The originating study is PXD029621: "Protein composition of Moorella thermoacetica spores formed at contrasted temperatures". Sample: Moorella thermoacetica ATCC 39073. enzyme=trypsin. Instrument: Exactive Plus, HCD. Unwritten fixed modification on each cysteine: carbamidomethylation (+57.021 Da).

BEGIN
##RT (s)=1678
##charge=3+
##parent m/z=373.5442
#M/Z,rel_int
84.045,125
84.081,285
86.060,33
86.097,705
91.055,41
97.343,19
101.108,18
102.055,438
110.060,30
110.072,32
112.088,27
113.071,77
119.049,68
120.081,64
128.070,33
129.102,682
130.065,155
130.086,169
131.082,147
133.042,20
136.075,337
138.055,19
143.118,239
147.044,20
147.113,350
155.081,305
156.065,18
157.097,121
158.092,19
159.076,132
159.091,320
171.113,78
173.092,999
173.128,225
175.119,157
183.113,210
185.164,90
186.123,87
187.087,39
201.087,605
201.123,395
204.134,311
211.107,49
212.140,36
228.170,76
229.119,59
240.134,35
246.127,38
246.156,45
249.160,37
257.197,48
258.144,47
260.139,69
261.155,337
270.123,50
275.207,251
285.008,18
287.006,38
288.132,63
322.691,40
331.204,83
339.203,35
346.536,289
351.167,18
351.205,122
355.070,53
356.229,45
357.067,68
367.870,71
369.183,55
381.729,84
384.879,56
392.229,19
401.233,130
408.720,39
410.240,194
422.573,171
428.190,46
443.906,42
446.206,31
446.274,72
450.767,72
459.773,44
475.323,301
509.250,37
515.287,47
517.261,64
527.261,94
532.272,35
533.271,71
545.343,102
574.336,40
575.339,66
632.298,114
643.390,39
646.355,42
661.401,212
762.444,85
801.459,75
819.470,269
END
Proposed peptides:
1. AEVGTWTVKK	0.99
Modifications: none
Formula: C51H83N13O15
Theoretical neutral mass: 1117.6132 Da
Explained intensity: 47%
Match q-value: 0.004
Observed mass: 1117.611 Da
Specificity: one end was not made by the enzyme
Residues whose order the peaks leave open: A1-E2, T7-V8
Annotation: a2 (173.092); y1-H2O (129.102); b2 (201.087); Imm-E (102.055); y1 (147.113); Imm-W (159.091); y4 (475.323); Imm-K-NH3 (84.081); y7 (819.470); y2 (275.207); y5 (661.401); y7 2+ (410.240); y1-NH3 (130.086); y7-H2O 2+ (401.233); Imm-E-H2O (84.045); y6 (762.444); y6 2+ (381.729); y5 2+ (331.204); y7-H2O (801.459); y8-H2O 2+ (450.767); prec-NH3 3+ (367.870); y2-H2O (257.197); y9-H2O 2+ (515.287); internal VGT (258.144); y8 2+ (459.773); y5-NH3 2+ (322.691); y5-H2O (643.390); internal VGT-H2O (240.134); internal GTWT (446.206); Imm-K (101.108)